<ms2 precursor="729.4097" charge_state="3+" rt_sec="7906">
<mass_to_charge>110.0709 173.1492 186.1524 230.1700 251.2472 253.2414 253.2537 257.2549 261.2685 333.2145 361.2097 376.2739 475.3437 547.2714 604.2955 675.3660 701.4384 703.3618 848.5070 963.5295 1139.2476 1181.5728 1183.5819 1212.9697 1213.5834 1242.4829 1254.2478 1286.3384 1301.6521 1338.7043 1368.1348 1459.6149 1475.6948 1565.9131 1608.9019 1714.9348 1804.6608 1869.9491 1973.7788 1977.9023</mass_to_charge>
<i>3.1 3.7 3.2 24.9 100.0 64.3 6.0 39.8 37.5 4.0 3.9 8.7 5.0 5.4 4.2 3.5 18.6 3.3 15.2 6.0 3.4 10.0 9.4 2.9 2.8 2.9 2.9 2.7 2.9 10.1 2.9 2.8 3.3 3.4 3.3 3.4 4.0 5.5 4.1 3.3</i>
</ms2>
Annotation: 376.2739 = y1 | 475.3437 = y2 | 701.4384 = y4 | 848.5070 = y5 | 963.5295 = y6 | 361.2097 = b1 | 547.2714 = b3 | 604.2955 = b4 | 703.3618 = b5 | 1338.7043 = b8 | 1565.9131 = y9-17 | 333.2145 = a1 | 675.3660 = a5 | 230.1700 = cleaved tag
Sequences that fit:
* (tmt)-MGEGVYK(tmt)DFPEVK(tmt) - 99%
Formula: C92[13C]12H163N18[15N]3O27S
Calculated mass: 2185.2062 Da
Precursor mass error: +0.5 ppm
Cleavages seen: 9 of 12
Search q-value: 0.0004
From protein: Prostaglandin-H2 D-isomerase / glutathione transferase (MGAL_10B026013, A0A8B6DV09)
Protein's organism: Mytilus galloprovincialis
Measured neutral mass: 2185.207 Da
Stretches of unproven order: G2-E3, Y6-K7, P10-E11

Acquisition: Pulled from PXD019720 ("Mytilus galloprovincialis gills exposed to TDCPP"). Sample origin: Mytilus galloprovincialis. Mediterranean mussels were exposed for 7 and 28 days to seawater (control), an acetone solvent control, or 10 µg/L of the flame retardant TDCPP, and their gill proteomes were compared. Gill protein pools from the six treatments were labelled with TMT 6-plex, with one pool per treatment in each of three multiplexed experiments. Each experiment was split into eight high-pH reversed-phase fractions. Peptides were generated by digestion with trypsin. MS/MS acquired on LTQ Orbitrap Elite.